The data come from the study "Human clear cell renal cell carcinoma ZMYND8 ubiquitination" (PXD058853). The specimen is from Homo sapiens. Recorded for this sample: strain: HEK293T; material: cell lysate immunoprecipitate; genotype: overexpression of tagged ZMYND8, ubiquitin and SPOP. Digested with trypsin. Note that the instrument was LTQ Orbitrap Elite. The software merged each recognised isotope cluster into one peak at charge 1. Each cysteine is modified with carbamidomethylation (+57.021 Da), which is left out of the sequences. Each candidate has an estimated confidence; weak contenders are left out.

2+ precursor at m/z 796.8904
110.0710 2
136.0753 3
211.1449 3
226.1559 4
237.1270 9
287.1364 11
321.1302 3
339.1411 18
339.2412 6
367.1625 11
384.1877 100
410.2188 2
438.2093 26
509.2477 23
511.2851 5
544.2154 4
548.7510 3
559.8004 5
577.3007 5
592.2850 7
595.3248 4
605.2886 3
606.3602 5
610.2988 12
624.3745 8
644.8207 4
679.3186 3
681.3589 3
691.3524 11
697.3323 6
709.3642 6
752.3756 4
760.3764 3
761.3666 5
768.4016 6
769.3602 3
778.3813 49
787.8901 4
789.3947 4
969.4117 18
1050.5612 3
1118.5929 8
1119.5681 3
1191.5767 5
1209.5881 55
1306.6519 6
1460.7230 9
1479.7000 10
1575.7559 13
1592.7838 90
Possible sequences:
1) IPKPSTPPGSSCPPGN (99%)
Modified residues: only the fixed ones
Calculated mass: 1591.7664 Da
Bond coverage: 8 of 15
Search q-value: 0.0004
Neutral mass: 1591.766 Da
Specificity: one end was not made by the enzyme
Order not shown by the fragments: P4-T6, P7-S11, P14-G15
Peak assignments: 211.1449 [b2], 226.1559 [int. PK], 287.1364 [y3], 339.2412 [b3], 367.1625 [y4-NH3], 384.1877 [y4], 511.2851 [int. PKPST], 544.2154 [y5], 606.3602 [b6-H2O], 624.3745 [b6], 644.8207 [b13-H2O(2+)], 787.8901 [precursor-H2O(2+)], 969.4117 [y10], 1191.5767 [b12-H2O], 1209.5881 [b12], 1306.6519 [b13], 1460.7230 [b15], 1479.7000 [y15], 1592.7838 [precursor]